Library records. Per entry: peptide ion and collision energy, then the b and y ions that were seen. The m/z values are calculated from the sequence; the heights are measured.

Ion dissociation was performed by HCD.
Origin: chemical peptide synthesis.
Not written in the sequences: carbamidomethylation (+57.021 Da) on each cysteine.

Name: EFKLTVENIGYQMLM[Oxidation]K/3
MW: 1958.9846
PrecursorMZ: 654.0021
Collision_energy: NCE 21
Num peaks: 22
147.113 8 y1
294.148 8 y2
333.669 2 y5^2+
407.232 6 y3
415.201 6 y6^2+
443.712 9 y7^2+
481.253 17 b8^2+
500.254 9 y8^2+
537.795 13 b9^2+
538.273 13 y4
557.275 9 y9^2+
566.306 6 b10^2+
621.797 4 y10^2+
666.331 19 y5
718.413 2 b6
829.395 28 y6
847.456 6 b7
886.416 100 y7
961.499 36 b8
999.500 6 y8
1074.583 6 b9
1131.604 4 b10

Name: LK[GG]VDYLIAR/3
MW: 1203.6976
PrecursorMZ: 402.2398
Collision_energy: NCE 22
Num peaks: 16
175.119 6 y1
180.124 7 y3^2+
236.666 5 y4^2+
246.156 29 y2
285.666 1 b4^2+
318.197 1 y5^2+
356.229 3 b2
359.240 100 y3
367.198 2 b5^2+
455.298 1 b3
472.324 18 y4
570.325 11 b4
635.388 3 y5
733.388 59 b5
750.414 2 y6
846.472 15 b6

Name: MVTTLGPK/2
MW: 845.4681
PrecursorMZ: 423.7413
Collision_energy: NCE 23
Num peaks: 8
231.116 26 b2
244.166 1 y2
301.187 3 y3
332.164 1 b3
414.271 2 y4
515.319 4 y5
616.366 100 y6
715.435 27 y7

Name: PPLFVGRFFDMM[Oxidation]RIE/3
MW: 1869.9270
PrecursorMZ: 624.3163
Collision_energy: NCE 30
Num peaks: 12
148.060 6 y1
195.113 6 b2
308.197 6 b3
384.232 3 b7^2+
455.265 6 b4
588.814 18 b10^2+
659.308 15 y10^2+
695.321 18 y5
708.842 27 y11^2+
782.376 88 y12^2+
838.918 58 y13^2+
887.444 100 y14^2+